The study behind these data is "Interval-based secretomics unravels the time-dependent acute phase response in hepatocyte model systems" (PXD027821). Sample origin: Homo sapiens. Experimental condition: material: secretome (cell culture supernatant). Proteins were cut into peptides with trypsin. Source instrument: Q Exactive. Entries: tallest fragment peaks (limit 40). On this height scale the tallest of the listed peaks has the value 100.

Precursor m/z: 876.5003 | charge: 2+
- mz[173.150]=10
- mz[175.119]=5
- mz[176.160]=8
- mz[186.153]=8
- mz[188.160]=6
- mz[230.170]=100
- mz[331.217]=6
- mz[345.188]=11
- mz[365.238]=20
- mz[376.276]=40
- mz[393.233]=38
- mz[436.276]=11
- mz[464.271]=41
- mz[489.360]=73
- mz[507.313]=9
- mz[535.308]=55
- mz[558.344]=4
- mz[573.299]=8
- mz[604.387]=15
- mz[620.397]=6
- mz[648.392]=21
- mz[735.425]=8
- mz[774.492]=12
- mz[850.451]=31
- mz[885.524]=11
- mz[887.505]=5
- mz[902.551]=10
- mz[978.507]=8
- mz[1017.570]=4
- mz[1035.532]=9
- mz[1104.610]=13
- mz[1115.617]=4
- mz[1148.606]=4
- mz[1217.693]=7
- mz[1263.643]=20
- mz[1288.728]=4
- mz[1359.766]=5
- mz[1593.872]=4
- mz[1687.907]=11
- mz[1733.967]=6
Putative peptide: (tmt)-YAALSDQGLDIK(tmt)
Match probability: 99%
Formula: C73[13C]8H132N16[15N]2O24
Calculated mass: 1750.9871 Da
Mass error: -0.6 ppm
Backbone bonds with an ion: 11 of 11
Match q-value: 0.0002
Protein: Palladin (PALLD, Q8WX93)
Position in protein: 1348-1359
Taxon: Homo sapiens
Order taken from the database: none
Ions assigned: 230.17 (intact tag), 489.36 (y2), 535.31 (b3), 464.27 (b2), 376.28 (y1), 393.23 (b1), 850.45 (b6), 648.39 (b4), 1263.64 (b10), 365.24 (a1), 604.39 (y3), 1104.61 (y8), 774.49 (y5), 436.28 (a2), 885.52 (y6-NH3), 902.55 (y6), 1035.53 (b8), 507.31 (a3), 735.43 (b5), 978.51 (b7), 1217.69 (y9), 620.40 (a4), 1359.77 (y11), 1288.73 (y10), 1017.57 (y7), 1148.61 (b9)